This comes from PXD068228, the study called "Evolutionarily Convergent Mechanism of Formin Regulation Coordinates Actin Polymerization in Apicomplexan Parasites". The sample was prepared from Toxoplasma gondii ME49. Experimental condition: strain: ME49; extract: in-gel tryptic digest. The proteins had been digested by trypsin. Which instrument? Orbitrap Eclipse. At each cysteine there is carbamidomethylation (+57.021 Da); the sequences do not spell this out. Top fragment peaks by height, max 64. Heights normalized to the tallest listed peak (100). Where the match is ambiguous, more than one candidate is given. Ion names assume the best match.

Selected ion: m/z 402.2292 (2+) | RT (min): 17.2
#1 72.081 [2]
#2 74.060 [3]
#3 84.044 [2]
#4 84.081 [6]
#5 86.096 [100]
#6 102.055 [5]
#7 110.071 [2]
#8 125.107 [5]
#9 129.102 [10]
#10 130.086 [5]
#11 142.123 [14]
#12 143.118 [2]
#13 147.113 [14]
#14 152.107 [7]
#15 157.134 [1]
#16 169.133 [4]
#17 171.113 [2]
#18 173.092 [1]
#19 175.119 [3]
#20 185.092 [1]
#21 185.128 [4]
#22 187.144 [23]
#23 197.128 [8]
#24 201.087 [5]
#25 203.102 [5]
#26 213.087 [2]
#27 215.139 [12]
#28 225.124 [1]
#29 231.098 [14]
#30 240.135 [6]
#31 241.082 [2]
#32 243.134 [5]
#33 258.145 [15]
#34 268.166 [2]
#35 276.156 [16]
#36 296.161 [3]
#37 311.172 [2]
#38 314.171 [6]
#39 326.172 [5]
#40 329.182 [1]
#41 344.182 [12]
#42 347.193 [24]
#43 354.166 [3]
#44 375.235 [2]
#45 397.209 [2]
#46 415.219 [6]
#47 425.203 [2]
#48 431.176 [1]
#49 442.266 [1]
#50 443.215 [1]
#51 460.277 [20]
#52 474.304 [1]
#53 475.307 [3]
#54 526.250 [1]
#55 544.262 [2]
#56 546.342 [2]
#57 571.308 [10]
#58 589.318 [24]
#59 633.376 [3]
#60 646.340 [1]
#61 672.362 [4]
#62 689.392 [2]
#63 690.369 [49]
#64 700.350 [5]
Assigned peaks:
- 86.096: imm(L/I)
- 690.369: y6
- 589.318: y5
- 347.193: y3
- 187.144: a2
- 460.277: y4
- 276.156: y2
- 258.145: y2-H2O
- 147.113: y1
- 231.098: TE internal
- 344.182: b3
- 215.139: b2
- 129.102: y1-H2O
- 571.308: y5-H2O
- 197.128: b2-H2O
- 314.171: ELA internal
- 415.219: TELA internal
- 84.081: imm(K-NH3)
- 102.055: imm(E)
- 130.086: y1-NH3
- 201.087: AE internal
- 203.102: TE-CO internal
- 243.134: EL internal
- 326.172: b3-H2O
- 672.362: y6-H2O
- 185.128: LA internal
- 296.161: ELA-H2O internal
- 74.060: imm(T)
- 213.087: TE-H2O internal
- 84.044: imm(E-H2O)
- 443.215: ELAE internal
- 157.134: LA-CO internal
- 173.092: AE-CO internal
- 329.182: y3-H2O
- 225.124: EL-H2O internal
- 442.266: y4-H2O
Top candidate: LTELAEK [near certain, 99%]
Calculated monoisotopic mass: 802.4436 Da | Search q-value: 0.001 | Protein match: Thioredoxin domain-containing protein (TGME49_204480, S8F2N8) | Species: Toxoplasma gondii | Observed mass: 802.444 Da | Stretches of unproven order: none